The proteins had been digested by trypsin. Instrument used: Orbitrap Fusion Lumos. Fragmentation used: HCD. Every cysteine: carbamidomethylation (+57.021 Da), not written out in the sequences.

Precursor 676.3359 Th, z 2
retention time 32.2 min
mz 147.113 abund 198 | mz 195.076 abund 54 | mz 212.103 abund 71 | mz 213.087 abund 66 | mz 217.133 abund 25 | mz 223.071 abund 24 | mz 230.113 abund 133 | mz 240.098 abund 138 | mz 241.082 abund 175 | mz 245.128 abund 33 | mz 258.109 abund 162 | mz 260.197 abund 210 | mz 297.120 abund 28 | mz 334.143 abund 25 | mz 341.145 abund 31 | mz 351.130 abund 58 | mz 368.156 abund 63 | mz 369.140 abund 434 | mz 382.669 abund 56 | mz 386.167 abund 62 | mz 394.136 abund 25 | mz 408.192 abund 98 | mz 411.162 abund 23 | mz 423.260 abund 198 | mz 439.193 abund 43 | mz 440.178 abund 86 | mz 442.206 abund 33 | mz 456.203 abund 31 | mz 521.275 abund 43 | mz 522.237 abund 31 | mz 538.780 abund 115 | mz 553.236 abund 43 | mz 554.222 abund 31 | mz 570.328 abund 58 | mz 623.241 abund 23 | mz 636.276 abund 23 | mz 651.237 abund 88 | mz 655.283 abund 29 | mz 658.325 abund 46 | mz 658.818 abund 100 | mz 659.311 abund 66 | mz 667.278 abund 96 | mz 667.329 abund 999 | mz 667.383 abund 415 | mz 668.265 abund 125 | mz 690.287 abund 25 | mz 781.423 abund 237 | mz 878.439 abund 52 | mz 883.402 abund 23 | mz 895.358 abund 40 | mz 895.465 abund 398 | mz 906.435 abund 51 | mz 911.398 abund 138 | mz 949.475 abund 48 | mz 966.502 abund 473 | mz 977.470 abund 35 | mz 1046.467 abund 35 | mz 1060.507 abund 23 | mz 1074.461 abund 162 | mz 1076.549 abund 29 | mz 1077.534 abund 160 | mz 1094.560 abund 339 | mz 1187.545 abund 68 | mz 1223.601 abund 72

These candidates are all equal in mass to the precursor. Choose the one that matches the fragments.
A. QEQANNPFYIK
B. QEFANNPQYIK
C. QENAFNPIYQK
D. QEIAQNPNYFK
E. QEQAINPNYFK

A, peptide QEQANNPFYIK.

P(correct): 0.99
Identified fragments:
mz,ion
667.329,prec-H2O^2
966.502,y8
369.140,b3-NH3
667.383,y5
895.465,y7
1094.560,y9
781.423,y6
260.197,y2
147.113,y1
423.260,y3
241.082,b2-NH3
1074.461,b9-H2O
258.109,b2
1077.534,y9-NH3
240.098,b2-H2O
911.398,b8-H2O
230.113,a2
668.265,b6-NH3
408.192,int PFY
667.278,b6-H2O
440.178,b4-NH3
1223.601,y10
212.103,int NP
1187.545,b10-H2O
368.156,b3-H2O
386.167,b3
570.328,y4
878.439,y7-NH3
949.475,y8-NH3
439.193,b4-H2O
521.275,int PFYI
553.236,b5-H2O
245.128,int PF
522.237,int NPFY
554.222,b5-NH3
217.133,int PF-CO